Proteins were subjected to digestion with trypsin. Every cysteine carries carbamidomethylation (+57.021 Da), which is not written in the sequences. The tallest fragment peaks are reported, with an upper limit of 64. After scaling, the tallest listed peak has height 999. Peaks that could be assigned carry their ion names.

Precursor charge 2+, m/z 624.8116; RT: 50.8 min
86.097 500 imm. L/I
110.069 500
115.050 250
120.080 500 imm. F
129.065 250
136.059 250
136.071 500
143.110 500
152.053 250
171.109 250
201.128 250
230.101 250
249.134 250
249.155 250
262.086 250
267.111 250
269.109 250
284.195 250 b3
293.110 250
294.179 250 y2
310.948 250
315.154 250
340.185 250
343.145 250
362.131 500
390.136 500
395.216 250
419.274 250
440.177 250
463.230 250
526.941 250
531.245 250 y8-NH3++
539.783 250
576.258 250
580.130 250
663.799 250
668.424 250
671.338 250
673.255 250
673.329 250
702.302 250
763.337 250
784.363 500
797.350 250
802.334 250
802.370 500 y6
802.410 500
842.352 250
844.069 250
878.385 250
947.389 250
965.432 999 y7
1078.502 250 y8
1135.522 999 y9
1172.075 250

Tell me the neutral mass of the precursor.
1247.609 Da [(m/z − 1.00728) × 2].

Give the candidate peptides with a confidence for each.
LGLYEYDTFK
Reliability: confident